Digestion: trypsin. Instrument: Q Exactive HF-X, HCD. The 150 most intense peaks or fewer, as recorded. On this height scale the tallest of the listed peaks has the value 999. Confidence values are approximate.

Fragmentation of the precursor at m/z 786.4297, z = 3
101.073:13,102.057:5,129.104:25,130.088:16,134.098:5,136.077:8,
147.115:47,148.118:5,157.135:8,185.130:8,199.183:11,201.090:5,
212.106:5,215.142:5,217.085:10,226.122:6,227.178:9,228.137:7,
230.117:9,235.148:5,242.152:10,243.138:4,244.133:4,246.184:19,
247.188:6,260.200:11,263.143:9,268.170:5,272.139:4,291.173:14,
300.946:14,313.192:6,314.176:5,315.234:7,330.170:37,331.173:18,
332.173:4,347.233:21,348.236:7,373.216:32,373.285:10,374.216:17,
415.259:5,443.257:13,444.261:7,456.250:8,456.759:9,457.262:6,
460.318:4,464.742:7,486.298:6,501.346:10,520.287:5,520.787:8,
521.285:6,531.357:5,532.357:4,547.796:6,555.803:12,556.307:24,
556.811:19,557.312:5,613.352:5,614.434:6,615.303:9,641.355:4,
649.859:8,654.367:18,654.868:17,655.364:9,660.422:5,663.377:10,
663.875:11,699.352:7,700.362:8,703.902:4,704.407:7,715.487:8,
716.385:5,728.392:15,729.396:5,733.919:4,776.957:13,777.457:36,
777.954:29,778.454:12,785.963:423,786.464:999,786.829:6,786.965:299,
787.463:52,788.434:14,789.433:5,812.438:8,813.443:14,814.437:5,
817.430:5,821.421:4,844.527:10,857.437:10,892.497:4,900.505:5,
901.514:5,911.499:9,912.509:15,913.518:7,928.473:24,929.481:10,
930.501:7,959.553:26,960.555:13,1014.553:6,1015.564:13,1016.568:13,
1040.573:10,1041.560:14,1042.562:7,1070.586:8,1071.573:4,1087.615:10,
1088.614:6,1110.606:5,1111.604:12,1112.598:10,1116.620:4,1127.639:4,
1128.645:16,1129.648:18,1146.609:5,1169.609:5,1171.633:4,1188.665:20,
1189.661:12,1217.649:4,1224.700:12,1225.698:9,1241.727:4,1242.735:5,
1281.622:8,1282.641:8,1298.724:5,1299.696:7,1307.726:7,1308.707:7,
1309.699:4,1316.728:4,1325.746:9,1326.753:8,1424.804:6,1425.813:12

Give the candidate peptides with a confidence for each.
DKEELIEALQTQDETLQLLK (99%)

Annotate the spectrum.
147.115 -> y1, 260.200 -> y2, 373.285 -> y3, 501.346 -> y4, 614.434 -> y5, 715.487 -> y6, 844.527 -> y7, 959.553 -> y8, 1087.615 -> y9, 1188.665 -> y10, 1316.728 -> y11, 244.133 -> b2, 615.303 -> b5, 728.392 -> b6, 857.437 -> b7, 928.473 -> b8, 464.742 -> b8(2+), 1041.560 -> b9, 1169.609 -> b10, 129.104 -> y1-H2O, 130.088 -> y1-NH3, 1070.586 -> y9-NH3, 1171.633 -> y10-NH3, 1298.724 -> y11-H2O, 1299.696 -> y11-NH3, 649.859 -> y11-H2O(2+), 226.122 -> b2-H2O, 313.192 -> ALQ internal, 314.176 -> IEA internal, 101.073 -> Imm-Q, 102.057 -> Imm-E, 148.118 -> y1 isotope, 729.396 -> b6 isotope, 929.481 -> b8 isotope, 960.555 -> y8 isotope, 1042.562 -> b9 isotope, 1088.614 -> y9 isotope, 1189.661 -> y10 isotope
Likely also present: RDALNEIVQALTVK, charge 2, m/z 785.46; its peaks: 246.184 -> y2, 272.139 -> b2, 347.233 -> y3, 460.318 -> y4, 531.357 -> y5, 699.352 -> b6, 812.438 -> b7, 1110.606 -> b10